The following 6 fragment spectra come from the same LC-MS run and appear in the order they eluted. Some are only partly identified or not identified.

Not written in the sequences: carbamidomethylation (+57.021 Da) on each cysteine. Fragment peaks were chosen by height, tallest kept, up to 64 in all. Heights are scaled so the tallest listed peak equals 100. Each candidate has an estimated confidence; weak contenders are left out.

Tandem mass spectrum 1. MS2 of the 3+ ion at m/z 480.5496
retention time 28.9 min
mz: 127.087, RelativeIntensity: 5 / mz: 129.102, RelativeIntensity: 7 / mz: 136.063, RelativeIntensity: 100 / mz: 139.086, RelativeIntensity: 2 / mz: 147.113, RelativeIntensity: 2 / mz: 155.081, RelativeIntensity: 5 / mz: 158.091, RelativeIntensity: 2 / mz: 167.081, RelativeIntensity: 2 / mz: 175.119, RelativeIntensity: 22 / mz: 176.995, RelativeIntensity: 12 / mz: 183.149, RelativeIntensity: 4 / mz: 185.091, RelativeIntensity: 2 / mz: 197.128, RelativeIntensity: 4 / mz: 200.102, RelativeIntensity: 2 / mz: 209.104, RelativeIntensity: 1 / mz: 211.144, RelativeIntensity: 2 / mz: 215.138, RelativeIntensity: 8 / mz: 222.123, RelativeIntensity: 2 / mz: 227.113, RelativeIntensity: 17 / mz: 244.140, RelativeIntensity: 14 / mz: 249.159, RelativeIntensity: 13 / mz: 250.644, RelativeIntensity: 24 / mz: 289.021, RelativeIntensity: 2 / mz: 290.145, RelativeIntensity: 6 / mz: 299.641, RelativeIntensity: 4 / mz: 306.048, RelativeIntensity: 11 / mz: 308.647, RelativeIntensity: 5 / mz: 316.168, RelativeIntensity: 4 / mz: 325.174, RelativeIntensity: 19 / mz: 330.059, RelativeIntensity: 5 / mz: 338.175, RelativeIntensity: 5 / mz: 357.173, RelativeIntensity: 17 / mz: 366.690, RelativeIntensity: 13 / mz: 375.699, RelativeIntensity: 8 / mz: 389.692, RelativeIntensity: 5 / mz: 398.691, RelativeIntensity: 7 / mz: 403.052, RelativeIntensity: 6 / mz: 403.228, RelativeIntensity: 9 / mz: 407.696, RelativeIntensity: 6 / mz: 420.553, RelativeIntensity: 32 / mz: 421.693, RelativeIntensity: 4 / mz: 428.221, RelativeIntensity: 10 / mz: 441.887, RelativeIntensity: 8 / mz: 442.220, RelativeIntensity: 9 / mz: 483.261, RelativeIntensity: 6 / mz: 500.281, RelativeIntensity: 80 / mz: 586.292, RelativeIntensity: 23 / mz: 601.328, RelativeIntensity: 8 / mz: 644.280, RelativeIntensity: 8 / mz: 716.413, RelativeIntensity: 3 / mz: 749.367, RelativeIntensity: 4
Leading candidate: SRPSM[+15.9949]S[+79.9663]PTPLDR
Probability: 95%
Intensity explained: 35% | Source protein: Serine/arginine repetitive matrix protein 2 (SRRM2, Q9UQ35) | Taxon: Homo sapiens | Stretches of unproven order: S1-R2, P3-S4, M5-P7
Fragment ions: 158.091 is y1-NH3 | 175.119 is y1 | 227.113 is b2-NH3 | 244.140 is b2 | 250.644 is y4^2 | 290.145 is y2 | 403.228 is y3 | 421.693 is b8-H3PO4^2 | 428.221 is b4 | 500.281 is y4 | 601.328 is y5 | 644.280 is b6-H3PO4

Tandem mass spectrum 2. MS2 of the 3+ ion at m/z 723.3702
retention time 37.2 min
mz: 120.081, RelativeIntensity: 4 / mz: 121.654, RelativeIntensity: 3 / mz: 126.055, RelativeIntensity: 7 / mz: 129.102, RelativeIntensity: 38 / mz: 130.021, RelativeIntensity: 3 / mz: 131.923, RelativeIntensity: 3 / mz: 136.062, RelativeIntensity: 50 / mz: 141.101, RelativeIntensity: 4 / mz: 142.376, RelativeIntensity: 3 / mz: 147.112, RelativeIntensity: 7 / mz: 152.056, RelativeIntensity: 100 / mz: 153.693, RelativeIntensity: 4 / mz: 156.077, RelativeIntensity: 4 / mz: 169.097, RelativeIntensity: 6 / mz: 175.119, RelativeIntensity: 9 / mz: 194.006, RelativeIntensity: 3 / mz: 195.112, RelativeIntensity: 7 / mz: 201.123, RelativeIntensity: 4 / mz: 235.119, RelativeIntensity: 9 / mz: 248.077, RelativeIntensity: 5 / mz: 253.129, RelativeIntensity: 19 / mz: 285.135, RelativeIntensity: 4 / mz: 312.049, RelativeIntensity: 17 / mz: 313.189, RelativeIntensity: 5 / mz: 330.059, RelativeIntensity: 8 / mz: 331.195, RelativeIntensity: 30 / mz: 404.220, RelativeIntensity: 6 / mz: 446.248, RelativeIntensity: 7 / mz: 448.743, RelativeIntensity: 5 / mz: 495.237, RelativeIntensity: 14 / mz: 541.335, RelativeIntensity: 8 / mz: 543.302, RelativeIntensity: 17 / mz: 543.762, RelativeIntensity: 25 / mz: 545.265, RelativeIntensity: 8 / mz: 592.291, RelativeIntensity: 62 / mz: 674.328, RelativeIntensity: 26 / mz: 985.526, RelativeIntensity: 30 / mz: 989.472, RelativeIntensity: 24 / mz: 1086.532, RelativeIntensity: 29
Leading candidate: KSPAVATSTAAPPPPSS[+79.9663]PLPSK
Probability: 75%
Lower-ranked matches: KSPAVATSTAAPPPPS[+79.9663]SPLPSK - 15%
Too few site-determining ions to place the modification firmly.
Source protein: Ubiquitin-associated protein 2-like (UBAP2L, Q14157) | Taxon: Homo sapiens
Fragment ions for the first candidate: 129.102 is y1-H2O | 141.101 is int PA-CO | 147.112 is y1 | 169.097 is int PA | 195.112 is int PP | 313.189 is b3 | 331.195 is y3 | 446.248 is y9-H3PO4^2 | 448.743 is b10-H2O^2 | 495.237 is y9^2 | 541.335 is y5 | 543.302 is y11-H3PO4^2 | 543.762 is y10^2 | 592.291 is y11^2 | 985.526 is b11 | 989.472 is y9 | 1086.532 is y10

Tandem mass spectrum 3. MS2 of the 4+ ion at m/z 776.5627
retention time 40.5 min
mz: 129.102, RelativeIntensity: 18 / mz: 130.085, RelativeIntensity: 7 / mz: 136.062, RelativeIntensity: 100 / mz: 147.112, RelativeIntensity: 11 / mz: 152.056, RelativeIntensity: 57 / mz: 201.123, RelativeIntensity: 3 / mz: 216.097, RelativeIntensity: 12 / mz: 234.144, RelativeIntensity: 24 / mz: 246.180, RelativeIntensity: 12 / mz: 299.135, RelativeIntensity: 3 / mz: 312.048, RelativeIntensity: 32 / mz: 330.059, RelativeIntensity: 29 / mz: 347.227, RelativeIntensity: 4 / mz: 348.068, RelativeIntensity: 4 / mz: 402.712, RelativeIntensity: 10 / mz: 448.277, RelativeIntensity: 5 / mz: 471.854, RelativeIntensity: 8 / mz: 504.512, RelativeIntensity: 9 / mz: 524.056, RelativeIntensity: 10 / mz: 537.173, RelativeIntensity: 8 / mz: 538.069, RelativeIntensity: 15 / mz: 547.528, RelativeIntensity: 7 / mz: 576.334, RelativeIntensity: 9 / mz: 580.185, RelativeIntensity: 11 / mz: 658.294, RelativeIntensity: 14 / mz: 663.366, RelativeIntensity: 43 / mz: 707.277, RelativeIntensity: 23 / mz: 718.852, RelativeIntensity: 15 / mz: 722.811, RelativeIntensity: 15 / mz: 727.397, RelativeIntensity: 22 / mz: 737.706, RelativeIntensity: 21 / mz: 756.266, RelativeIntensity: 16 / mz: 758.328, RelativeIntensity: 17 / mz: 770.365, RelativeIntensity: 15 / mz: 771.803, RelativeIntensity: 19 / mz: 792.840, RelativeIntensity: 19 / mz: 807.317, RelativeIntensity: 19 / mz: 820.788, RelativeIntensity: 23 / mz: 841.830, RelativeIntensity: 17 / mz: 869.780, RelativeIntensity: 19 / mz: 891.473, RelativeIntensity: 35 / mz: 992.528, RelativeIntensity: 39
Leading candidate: RGLRDS[+79.9663]HS[+79.9663]S[+79.9663]EEDEASSQTDLSQTISK
Probability: 80%
Fragment ions: 129.102 is y1-H2O | 130.085 is y1-NH3 | 147.112 is y1 | 234.144 is y2 | 347.227 is y3 | 402.712 is b7-H3PO4^2 | 448.277 is y4 | 537.173 is b12^3 | 576.334 is y5 | 580.185 is b13^3 | 663.366 is y6 | 756.266 is b12-H3PO4^2 | 820.788 is b13-H3PO4^2 | 869.780 is b13^2 | 891.473 is y8 | 992.528 is y9

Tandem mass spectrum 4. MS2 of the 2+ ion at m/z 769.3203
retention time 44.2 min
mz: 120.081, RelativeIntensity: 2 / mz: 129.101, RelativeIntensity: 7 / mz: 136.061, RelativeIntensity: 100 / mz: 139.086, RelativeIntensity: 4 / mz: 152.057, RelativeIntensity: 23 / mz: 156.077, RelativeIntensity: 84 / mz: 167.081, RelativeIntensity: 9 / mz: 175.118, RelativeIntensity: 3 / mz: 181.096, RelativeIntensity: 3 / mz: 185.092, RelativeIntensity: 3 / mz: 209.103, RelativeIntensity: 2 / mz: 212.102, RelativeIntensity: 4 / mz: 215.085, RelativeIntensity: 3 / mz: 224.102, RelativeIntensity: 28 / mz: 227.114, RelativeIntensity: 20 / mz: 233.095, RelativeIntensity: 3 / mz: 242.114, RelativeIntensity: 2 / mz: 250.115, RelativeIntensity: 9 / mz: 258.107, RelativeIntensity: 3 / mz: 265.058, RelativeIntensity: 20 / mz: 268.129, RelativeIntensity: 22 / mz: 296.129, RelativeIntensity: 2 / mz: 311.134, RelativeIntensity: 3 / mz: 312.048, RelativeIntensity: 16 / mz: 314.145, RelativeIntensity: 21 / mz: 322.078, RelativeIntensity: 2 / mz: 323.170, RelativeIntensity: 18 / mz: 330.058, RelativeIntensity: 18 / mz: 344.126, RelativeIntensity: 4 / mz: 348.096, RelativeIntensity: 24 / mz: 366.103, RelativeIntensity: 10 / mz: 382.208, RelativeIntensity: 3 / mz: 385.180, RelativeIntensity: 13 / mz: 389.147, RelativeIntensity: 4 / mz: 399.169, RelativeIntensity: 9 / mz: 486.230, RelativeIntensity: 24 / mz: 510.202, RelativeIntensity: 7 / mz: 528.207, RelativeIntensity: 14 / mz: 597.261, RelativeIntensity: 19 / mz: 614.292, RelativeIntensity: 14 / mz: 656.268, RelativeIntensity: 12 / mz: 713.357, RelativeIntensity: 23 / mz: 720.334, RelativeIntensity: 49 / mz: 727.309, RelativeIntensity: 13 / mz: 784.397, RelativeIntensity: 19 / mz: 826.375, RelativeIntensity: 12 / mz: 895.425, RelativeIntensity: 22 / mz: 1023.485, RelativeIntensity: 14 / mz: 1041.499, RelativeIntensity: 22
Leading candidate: S[+79.9663]PTMEQAVQTASAH
Probability: 98%
Intensity explained: 66% | Source protein: Protein LSM14 homolog A (LSM14A, Q8ND56) | Taxon: Homo sapiens | Stretches of unproven order: S1-P2, E5-Q6
Fragment ions: 156.077 is y1 | 167.081 is b2-H3PO4 | 209.103 is y2-H2O | 215.085 is int TM-H2O | 227.114 is y2 | 233.095 is int TM | 258.107 is int EQ | 265.058 is b2 | 268.129 is b3-H3PO4 | 314.145 is y3 | 348.096 is b3-H2O | 366.103 is b3 | 385.180 is y4 | 389.147 is int MEQ | 399.169 is b4-H3PO4 | 486.230 is y5 | 528.207 is b5-H3PO4 | 597.261 is y6-NH3 | 614.292 is y6 | 656.268 is b6-H3PO4 | 713.357 is y7 | 720.334 is precursor-H3PO4^2 | 727.309 is b7-H3PO4 | 784.397 is y8 | 826.375 is b8-H3PO4 | 895.425 is y9-NH3 | 1023.485 is y10-H2O | 1041.499 is y10

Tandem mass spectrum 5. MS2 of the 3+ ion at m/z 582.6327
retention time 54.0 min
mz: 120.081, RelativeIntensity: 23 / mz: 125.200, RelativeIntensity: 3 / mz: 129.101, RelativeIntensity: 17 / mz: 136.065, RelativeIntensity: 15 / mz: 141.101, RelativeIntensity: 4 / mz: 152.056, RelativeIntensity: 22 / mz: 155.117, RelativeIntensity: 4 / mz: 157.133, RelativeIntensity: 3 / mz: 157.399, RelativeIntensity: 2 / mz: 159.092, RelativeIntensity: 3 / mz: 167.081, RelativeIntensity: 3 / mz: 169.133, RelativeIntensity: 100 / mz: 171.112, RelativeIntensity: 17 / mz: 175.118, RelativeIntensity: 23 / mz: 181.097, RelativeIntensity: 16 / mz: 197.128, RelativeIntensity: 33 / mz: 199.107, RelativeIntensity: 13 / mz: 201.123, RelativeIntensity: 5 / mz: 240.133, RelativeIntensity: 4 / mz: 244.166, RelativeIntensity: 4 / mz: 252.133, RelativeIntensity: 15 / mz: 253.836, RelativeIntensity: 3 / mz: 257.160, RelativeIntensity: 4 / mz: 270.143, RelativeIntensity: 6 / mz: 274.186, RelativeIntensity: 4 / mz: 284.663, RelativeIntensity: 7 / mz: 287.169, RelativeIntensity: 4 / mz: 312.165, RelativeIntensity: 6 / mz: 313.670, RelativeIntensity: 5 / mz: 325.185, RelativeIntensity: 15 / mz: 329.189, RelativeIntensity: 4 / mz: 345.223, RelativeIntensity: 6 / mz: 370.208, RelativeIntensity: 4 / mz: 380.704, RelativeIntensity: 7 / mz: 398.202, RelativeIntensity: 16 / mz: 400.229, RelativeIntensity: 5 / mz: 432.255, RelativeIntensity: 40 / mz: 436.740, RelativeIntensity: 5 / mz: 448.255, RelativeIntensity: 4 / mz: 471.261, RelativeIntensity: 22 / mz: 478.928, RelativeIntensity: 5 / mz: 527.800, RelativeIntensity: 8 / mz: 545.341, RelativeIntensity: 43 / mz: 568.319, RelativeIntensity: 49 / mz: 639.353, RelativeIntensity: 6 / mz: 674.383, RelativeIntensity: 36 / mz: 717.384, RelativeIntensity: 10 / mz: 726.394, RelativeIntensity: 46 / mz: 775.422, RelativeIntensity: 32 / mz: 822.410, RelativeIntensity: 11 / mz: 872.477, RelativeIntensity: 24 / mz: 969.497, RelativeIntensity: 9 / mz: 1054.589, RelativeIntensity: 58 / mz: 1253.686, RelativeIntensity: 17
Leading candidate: PVPTAQLS[+79.9663]PTEISAVR
Probability: 99%
Intensity explained: 70% | Source protein: Nucleolar protein 4-like (NOL4L, Q96MY1) | Taxon: Homo sapiens | Stretches of unproven order: P1-V2, P3-S8
Fragment ions: 169.133 is a2 | 171.112 is int AV | 175.118 is y1 | 181.097 is int PT-H2O | 197.128 is b2 | 199.107 is int PT | 201.123 is int IS | 252.133 is int PTA-H2O | 257.160 is y2-NH3 | 270.143 is int PTA | 274.186 is y2 | 345.223 is y3 | 398.202 is int PTAQ | 432.255 is y4 | 436.740 is y8^2 | 448.255 is b5-H2O | 471.261 is y9-H3PO4^2 | 527.800 is y10-H3PO4^2 | 545.341 is y5 | 674.383 is y6 | 726.394 is y14-H3PO4^2 | 775.422 is y7 | 872.477 is y8 | 1054.589 is y10-H3PO4 | 1253.686 is y12-H3PO4

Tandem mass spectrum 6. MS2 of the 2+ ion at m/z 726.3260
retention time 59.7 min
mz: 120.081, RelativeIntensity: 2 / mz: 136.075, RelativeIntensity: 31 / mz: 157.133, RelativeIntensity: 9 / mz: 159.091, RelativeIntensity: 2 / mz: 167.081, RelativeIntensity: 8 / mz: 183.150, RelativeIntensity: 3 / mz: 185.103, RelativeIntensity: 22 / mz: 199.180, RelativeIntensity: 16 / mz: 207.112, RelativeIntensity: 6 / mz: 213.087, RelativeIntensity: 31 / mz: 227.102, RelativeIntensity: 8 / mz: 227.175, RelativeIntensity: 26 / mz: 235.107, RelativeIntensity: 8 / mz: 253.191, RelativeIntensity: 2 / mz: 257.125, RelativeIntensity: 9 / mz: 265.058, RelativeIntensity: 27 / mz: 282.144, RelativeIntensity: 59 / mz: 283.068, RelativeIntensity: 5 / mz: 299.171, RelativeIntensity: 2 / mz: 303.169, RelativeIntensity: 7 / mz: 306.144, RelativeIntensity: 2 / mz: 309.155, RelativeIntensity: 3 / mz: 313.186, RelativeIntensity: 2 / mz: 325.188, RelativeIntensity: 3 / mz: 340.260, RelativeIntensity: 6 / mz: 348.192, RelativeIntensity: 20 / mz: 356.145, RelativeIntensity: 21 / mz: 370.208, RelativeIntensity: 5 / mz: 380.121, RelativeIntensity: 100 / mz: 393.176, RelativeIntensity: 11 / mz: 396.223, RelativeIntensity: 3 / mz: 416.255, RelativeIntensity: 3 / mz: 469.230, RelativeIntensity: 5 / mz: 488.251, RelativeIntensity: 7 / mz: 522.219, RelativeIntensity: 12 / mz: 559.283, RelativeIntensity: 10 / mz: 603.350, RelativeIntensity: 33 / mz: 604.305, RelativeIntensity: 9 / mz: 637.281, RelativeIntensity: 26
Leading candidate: ALYAGQLPEEPS[+79.9663]P
Probability: 80%
Fragment ions: 136.075 is immonium Y | 157.133 is a2 | 207.112 is int YA-CO | 227.102 is int PE | 235.107 is int YA | 257.125 is int AGQ | 265.058 is y2-H2O | 282.144 is y3-H3PO4 | 283.068 is y2 | 299.171 is int GQL | 348.192 is b3 | 356.145 is int PEE | 370.208 is int AGQL | 380.121 is y3 | 396.223 is int GQLP | 469.230 is int LPEE | 604.305 is b6 | 637.281 is y6-H3PO4

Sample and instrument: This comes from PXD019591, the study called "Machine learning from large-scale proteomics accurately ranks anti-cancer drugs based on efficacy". The sample was prepared from Homo sapiens. The sample: material: cancer cell line. enzyme=trypsin. Data were collected on Q Exactive Plus.